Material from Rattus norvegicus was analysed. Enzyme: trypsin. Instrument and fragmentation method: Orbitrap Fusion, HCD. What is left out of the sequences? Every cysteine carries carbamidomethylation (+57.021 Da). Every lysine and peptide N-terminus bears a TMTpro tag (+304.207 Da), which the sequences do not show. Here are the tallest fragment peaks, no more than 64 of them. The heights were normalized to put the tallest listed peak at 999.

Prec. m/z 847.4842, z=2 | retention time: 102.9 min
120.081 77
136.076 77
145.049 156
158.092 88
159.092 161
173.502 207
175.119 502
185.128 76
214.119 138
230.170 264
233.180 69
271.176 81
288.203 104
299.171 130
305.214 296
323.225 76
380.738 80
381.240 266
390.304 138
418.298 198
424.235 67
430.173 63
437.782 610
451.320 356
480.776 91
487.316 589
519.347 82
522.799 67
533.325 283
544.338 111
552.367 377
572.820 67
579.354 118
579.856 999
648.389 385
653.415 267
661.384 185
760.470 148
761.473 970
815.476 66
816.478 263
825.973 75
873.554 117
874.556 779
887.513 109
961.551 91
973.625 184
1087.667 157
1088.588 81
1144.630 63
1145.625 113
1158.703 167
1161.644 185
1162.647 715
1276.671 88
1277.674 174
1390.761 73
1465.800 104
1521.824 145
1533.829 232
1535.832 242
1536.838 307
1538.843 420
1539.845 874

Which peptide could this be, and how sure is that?
LDQWLTTMLLR (0.99)

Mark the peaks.
175.119 is y1+ +R; 288.203 is y2+ +L; 1161.644 is y9+; 1276.671 is y10+ +D; 418.298 is b1+ +L; 533.325 is b2+ +D; 661.384 is b3+ +Q; 1162.647 is b7+; 158.092 is y1-NH3+; 271.176 is y2-NH3+; 1144.630 is b7-H2O+; 1145.625 is b7-NH3+; 390.304 is a1+; 430.173 is internal DQW; 159.092 is immonium W; 305.214 is tag ion